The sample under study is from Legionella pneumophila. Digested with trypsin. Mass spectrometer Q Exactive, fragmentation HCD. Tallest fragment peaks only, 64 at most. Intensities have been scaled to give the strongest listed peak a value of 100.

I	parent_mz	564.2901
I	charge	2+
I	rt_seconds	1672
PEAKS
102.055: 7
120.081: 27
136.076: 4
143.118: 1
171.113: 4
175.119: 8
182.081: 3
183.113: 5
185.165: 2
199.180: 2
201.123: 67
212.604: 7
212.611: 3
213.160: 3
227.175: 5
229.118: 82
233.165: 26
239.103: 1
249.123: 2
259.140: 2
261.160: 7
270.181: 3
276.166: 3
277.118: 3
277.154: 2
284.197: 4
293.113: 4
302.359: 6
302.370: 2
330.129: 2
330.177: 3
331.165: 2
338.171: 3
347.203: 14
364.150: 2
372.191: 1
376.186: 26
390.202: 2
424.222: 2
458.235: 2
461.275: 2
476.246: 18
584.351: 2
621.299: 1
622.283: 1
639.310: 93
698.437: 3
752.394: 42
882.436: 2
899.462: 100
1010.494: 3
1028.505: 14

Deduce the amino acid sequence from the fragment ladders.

The precursor ion at m/z 564.2901 carries charge 2+, so its neutral mass is 1126.566 Da.

y series from the C-terminal end, starting value H2O + H+ (19.018):
y1 175.119: +156.101 = R
y2 276.166: +101.047 = T
y3 347.203: +71.037 = A
y4 476.246: +129.043 = E
y5 639.310: +163.064 = Y
y6 752.394: +113.084 = L/I
y7 899.462: +147.068 = F
y8 1028.505: +129.043 = E
Subtract the last y ion from the whole peptide (MH+): 99.07 = V

b fragments, read from the N-terminus, starting with one proton (1.007):
b2 229.118: +228.111 = a gap, perhaps D + L/I, or E + V, or M + P
b3 376.186: +147.068 = F

The match is VEFIYEATR (calculated mass 1126.566 Da). Note that the steps do not separate L from I.

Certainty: 99%
Assignments: 899.462 -> y7; 639.310 -> y5; 229.118 -> b2; 201.123 -> a2; 752.394 -> y6; 120.081 -> imm. F; 233.165 -> internal FI-CO; 376.186 -> b3; 476.246 -> y4; 1028.505 -> y8; 347.203 -> y3; 175.119 -> y1; 261.160 -> internal FI; 102.055 -> imm. E; 136.076 -> imm. Y; 293.113 -> internal YE; 1010.494 -> y8-H2O; 276.166 -> y2; 330.177 -> y3-NH3; 277.118 -> internal EF; 390.202 -> internal EFI; 249.123 -> internal EF-CO; 364.150 -> internal YEA; 259.140 -> y2-NH3; 458.235 -> y4-H2O; 424.222 -> internal FIY; 882.436 -> y7-NH3; 277.154 -> internal IY; 622.283 -> y5-NH3; 621.299 -> y5-H2O; 372.191 -> internal EFI-H2O